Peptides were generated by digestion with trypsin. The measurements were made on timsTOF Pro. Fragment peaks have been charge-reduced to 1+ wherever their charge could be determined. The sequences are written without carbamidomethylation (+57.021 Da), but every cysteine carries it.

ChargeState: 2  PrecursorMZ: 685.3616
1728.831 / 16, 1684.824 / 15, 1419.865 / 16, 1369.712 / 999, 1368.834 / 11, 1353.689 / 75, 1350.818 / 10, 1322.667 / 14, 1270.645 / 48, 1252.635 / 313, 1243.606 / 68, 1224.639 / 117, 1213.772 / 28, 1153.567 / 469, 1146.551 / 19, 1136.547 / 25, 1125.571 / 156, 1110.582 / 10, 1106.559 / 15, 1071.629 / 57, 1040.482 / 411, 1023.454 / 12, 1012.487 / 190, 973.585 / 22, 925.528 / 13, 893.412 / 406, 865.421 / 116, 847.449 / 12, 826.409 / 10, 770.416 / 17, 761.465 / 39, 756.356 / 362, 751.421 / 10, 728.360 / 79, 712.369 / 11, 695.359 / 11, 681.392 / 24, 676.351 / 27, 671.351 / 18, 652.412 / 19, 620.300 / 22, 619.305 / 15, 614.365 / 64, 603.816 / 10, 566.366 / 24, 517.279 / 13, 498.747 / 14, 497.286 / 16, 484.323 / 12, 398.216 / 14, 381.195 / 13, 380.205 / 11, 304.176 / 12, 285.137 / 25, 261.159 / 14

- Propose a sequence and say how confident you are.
  FREWHHFLVV
ID confidence: firm, 99%
Alternatives: none found

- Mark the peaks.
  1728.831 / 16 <?>, 1684.824 / 15 <?>, 1419.865 / 16 <?>, 1369.712 / 999 <precursor>, 1368.834 / 11 <?>, 1353.689 / 75 <?>, 1350.818 / 10 <?>, 1322.667 / 14 <?>, 1270.645 / 48 <?>, 1252.635 / 313 <b9>, 1243.606 / 68 <?>, 1224.639 / 117 <a9>, 1213.772 / 28 <?>, 1153.567 / 469 <b8>, 1146.551 / 19 <?>, 1136.547 / 25 <b8-NH3>, 1125.571 / 156 <a8>, 1110.582 / 10 <?>, 1106.559 / 15 <?>, 1071.629 / 57 <?>, 1040.482 / 411 <b7>, 1023.454 / 12 <b7-NH3>, 1012.487 / 190 <a7>, 973.585 / 22 <?>, 925.528 / 13 <?>, 893.412 / 406 <b6>, 865.421 / 116 <a6>, 847.449 / 12 <?>, 826.409 / 10 <?>, 770.416 / 17 <?>, 761.465 / 39 <?>, 756.356 / 362 <b5>, 751.421 / 10 <y6>, 728.360 / 79 <a5>, 712.369 / 11 <?>, 695.359 / 11 <?>, 681.392 / 24 <?>, 676.351 / 27 <precursor-H2O(2+)>, 671.351 / 18 <?>, 652.412 / 19 <?>, 620.300 / 22 <?>, 619.305 / 15 <?>, 614.365 / 64 <y5>, 603.816 / 10 <?>, 566.366 / 24 <?>, 517.279 / 13 <?>, 498.747 / 14 <?>, 497.286 / 16 <internal HFLV>, 484.323 / 12 <?>, 398.216 / 14 <internal HFL>, 381.195 / 13 <?>, 380.205 / 11 <?>, 304.176 / 12 <b2>, 285.137 / 25 <?>, 261.159 / 14 <internal FL>

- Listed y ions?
  y5 and y6.

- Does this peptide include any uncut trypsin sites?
  1 altogether: after R2.

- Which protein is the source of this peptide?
  Phosphatidylethanolamine-binding protein 1 (Pebp1, P70296), residues 81 to 90.